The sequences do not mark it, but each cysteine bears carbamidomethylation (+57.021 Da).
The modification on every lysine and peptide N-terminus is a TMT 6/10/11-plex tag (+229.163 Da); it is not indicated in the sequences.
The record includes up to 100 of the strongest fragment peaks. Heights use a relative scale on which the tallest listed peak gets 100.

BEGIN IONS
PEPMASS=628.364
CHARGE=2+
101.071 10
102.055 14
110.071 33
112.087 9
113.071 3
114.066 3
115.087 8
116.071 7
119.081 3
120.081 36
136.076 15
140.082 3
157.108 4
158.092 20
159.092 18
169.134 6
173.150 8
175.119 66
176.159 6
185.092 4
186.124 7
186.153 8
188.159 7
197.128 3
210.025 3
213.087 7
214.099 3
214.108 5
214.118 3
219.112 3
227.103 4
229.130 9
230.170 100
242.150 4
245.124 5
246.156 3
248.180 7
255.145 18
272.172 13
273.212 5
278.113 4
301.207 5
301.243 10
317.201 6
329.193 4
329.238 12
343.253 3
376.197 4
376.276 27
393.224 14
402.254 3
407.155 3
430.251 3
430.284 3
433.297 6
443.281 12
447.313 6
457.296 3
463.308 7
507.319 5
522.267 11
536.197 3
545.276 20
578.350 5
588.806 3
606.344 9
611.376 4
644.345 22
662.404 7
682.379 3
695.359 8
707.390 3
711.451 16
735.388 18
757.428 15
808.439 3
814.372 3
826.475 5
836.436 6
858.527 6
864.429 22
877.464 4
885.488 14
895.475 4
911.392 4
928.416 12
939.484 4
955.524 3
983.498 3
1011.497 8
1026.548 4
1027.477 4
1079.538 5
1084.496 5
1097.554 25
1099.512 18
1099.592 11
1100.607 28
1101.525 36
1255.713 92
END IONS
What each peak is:
175.12: y1 +R
272.17: y2 +P
711.45: y6
826.48: y7 +D
955.52: y8 +E
301.21: b1 +A
430.25: b2 +E
545.28: b3 +D
644.35: b4 +V
757.43: b5 +I
885.49: b6 +Q
157.11: y1-H2O
158.09: y1-NH3
255.15: y2-NH3
273.21: a1
402.25: a2
1255.71: precursor
101.07: imm. Q
102.06: imm. E
112.09: imm. R-NH3
230.17: tag ion
Top candidate: AEDVIQVPR
Conf.: 0.99
Modified residues: only the fixed ones; Elemental formula: C52[13C]4H95N14[15N]O17; Explained intensity: 41%; Protein match: Fragile X messenger ribonucleoprotein 1 (FMR1, Q06787); Position in protein: 282-290; Species: Homo sapiens; Observed mass: 1254.713 Da; Order not fixed by the main ion series: none

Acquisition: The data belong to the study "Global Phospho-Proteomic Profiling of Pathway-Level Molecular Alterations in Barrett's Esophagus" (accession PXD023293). This one is from Homo sapiens. Experimental condition: material: esophageal biopsy; multiplexed: Barrett's esophagus, paired adjacent normal and non-Barrett's control biopsies. The proteins had been digested by trypsin. The mass spectrometer used for acquisition was Q Exactive HF-X. These are deconvoluted peaks, so an ion of higher charge, the precursor included, can appear at its 1+ m/z.